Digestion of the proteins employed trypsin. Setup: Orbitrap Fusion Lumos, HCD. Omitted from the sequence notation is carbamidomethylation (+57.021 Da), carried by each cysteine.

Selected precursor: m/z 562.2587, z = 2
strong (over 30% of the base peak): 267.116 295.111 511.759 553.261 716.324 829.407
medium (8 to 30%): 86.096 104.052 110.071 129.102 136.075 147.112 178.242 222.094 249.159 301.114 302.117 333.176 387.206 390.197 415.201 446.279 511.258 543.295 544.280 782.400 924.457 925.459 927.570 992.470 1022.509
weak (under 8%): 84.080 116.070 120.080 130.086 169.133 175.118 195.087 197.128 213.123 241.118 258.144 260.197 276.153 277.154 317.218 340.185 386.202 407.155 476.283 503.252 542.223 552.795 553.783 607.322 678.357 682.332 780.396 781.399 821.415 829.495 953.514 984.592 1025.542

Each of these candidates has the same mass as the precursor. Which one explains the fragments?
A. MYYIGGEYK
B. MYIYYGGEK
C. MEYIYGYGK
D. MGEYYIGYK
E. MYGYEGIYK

Candidate B, MYIYYGGEK. Series b and y, matched ions: 6 for A, 9 for B, 2 for C, 2 for D and 5 for E.

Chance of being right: 99%
Fragment ions: 147.112 -> y_1; 276.153 -> y_2; 333.176 -> y_3; 390.197 -> y_4; 553.261 -> y_5; 716.324 -> y_6; 829.407 -> y_7; 992.470 -> y_8; 295.111 -> b_2; 129.102 -> y_1-H2O; 130.086 -> y_1-NH3; 258.144 -> y_2-H2O; 267.116 -> a_2; 249.159 -> internal YI-CO; 277.154 -> internal YI; 407.155 -> internal YGGE; 84.080 -> immonium K-NH3; 86.096 -> immonium L/I; 104.052 -> immonium M; 136.075 -> immonium Y